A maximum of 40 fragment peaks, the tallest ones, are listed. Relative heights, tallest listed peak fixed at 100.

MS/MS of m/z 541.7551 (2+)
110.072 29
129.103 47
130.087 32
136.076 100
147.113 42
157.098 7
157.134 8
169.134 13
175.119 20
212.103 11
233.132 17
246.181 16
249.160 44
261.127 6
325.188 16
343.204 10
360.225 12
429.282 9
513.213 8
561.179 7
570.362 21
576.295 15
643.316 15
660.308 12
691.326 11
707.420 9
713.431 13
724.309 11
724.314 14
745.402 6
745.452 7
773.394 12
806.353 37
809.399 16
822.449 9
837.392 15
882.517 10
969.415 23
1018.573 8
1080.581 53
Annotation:
147.113,y1
246.181,y2
360.225,y3
576.295,y5
691.326,y6
806.353,y7
969.415,y8
129.103,y1-H2O
130.087,y1-NH3
249.160,a2
136.076,Y immonium
Putative peptide: IYDDSENVK (0.99)
Formula: C46H71N11O19
Theoretical neutral mass: 1081.4928 Da
Share of listed intensity explained: 49%
Precursor neutral mass: 1081.496 Da

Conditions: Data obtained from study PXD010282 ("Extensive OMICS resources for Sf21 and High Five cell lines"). The study covers Spodoptera frugiperda and Trichoplusia ni. Recorded for this sample: strain: Sf21; material: cells; extract: tryptic peptides, high pH reversed-phase prefractionated; method: MaxQuant Andromeda peak list, HCD FTMS. Enzyme used for proteolysis: trypsin. The software merged each recognised isotope cluster into one peak at charge 1.